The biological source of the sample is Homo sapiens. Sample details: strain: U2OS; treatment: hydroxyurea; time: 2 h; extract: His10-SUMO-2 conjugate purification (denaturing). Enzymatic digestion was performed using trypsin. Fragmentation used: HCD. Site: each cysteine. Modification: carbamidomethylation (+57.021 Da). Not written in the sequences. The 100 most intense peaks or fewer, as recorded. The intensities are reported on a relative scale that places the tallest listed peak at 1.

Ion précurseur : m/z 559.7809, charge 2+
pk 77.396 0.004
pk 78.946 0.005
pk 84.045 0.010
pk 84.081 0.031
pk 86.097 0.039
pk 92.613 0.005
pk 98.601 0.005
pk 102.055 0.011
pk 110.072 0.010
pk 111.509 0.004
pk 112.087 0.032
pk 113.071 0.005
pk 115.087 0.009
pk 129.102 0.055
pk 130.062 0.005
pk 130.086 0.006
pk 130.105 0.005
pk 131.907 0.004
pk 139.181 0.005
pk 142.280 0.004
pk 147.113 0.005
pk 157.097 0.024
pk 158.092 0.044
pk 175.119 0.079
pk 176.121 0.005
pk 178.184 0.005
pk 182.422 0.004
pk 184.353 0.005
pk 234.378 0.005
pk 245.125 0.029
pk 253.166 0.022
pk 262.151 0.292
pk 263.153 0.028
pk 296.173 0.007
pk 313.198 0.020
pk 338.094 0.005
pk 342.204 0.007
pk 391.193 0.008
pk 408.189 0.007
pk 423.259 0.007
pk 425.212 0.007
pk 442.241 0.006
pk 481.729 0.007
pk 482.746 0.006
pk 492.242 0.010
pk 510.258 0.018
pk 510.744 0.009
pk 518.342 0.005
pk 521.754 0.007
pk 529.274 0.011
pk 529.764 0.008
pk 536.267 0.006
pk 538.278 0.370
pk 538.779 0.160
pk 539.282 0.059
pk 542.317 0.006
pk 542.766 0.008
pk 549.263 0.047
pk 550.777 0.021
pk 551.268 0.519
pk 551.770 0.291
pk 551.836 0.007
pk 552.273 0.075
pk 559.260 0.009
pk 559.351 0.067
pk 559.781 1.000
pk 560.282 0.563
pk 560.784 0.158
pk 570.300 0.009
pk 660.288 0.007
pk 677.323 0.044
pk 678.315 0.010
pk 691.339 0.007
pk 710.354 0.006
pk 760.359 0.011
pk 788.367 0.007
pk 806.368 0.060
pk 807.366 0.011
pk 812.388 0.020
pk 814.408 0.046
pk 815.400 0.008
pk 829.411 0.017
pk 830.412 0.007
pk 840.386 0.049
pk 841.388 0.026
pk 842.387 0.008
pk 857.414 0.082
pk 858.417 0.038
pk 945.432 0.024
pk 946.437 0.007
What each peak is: 175.119: y1 +R; 262.151: y2 +S; 391.193: y3 +E; 492.242: y4 +T; 549.263: y5 +G; 677.323: y6 +Q; 806.368: y7 +E; 157.097: b1 +[Carbamyl]-L; 313.198: b2 +R; 442.241: b3 +E; 570.300: b4 +Q; 857.414: b7 +GTE; 158.092: y1-NH3; 245.125: y2-NH3; 945.432: y8-NH3; 296.173: b2-NH3; 425.212: b3-NH3; 710.354: b6-H2O; 840.386: b7-NH3; 129.102: a1; 829.411: a7; 550.777: precursor-H2O^2; 551.268: precursor-NH3^2; 559.781: precursor^2; 84.045: imm. E-H2O; 86.097: imm. L/I; 102.055: imm. E; 112.087: imm. R-NH3; 130.105: a1 iso1; 176.121: y1 iso1; 263.153: y2 iso1; 551.770: precursor-NH3^2 iso1; 552.273: precursor-NH3^2 iso2; 560.282: precursor^2 iso1; 560.784: precursor^2 iso2; 807.366: y7 iso1; 830.412: a7 iso1; 841.388: b7-NH3 iso1; 842.387: b7-NH3 iso2; 858.417: b7 iso1; 946.437: y8-NH3 iso1
Match: [Carbamyl]-LREQGTESR [secure, 99%]
Molecular formula: C43H75N17O18 | Calculated mass: 1117.5476 Da | Error: -0.3 ppm | Taxon: Homo sapiens | Observed mass: 1117.547 Da